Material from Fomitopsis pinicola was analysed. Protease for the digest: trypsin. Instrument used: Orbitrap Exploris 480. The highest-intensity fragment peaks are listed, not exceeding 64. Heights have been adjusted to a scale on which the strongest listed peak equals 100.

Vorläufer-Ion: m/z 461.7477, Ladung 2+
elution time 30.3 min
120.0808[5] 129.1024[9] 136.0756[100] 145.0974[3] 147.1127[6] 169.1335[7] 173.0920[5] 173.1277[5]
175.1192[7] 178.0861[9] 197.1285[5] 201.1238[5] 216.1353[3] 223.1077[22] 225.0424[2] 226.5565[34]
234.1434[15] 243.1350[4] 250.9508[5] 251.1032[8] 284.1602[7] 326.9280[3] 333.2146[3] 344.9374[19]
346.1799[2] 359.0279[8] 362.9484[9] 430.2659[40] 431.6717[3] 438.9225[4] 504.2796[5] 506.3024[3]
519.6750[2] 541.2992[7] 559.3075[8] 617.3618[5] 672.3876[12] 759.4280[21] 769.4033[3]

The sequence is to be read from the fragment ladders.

The precursor, m/z 461.7477 with charge state 2+, has neutral mass 921.481 Da.

y ladder, starting at 19.018 for water plus a proton, read from the C-terminus:
y1 147.1127: +128.0949 = K
y2 234.1434: +87.0307 = S
y3 333.2146: +99.0712 = V
y4 430.2659: +97.0513 = P
y5 559.3075: +129.0416 = E
y6 672.3876: +113.0801 = L/I
y7 759.4280: +87.0404 = S
Gap between the last y ion and the whole peptide (MH+): 163.06 = Y

The peptide matched here is YSLEPVSK; its mass is calculated as 921.481 Da. The mass differences alone cannot distinguish L from I.

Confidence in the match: very high
Peak identities:
mz,ion
129.1024,y1-18
136.0756,immonium Y
147.1127,y1
169.1335,int(PV-28)
173.1277,int(SL-28)
197.1285,int(PV)
201.1238,int(SL)
216.1353,y2-18
223.1077,a2
234.1434,y2
243.1350,int(LE)
251.1032,b2
284.1602,int(PVS)
333.2146,y3
346.1799,b3-18
430.2659,y4
541.2992,y5-18
559.3075,y5
672.3876,y6
759.4280,y7